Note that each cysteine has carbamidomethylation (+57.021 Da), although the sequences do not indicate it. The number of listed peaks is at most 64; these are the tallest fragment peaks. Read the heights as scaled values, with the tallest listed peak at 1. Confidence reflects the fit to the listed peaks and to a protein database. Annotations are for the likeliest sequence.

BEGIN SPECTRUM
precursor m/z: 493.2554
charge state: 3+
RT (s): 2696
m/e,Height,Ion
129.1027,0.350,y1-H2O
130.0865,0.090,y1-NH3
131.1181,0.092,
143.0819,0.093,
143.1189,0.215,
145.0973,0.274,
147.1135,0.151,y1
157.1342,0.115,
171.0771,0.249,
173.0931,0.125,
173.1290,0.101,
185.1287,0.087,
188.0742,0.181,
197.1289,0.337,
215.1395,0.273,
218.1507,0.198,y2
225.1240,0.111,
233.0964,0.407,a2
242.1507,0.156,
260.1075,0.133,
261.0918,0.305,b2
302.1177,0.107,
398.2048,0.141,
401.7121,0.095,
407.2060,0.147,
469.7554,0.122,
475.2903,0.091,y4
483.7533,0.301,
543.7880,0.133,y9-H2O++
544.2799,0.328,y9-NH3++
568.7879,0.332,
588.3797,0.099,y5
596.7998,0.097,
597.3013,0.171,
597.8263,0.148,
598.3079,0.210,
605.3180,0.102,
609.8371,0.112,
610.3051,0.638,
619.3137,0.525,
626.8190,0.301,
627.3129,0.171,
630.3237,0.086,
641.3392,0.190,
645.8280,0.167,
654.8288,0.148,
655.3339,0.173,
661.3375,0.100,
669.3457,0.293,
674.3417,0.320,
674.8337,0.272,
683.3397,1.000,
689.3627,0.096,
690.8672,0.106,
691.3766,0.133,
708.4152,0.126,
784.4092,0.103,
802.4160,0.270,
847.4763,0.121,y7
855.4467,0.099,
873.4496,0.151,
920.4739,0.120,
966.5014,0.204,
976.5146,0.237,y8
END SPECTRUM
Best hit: MEIQEMQLKEAK
Confidence in the match: 0.50
Also possible: MELQEMQLKEAK (0.50)
The sequence fits with Ile and with Leu.
Neutral mass: 1476.744 Da

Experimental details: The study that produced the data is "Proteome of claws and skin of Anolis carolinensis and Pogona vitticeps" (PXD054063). The study covers Anolis carolinensis and Pogona vitticeps. Sample conditions: material: back skin. The protease used was trypsin. Fragmentation: HCD; instrument: Orbitrap Exploris 480.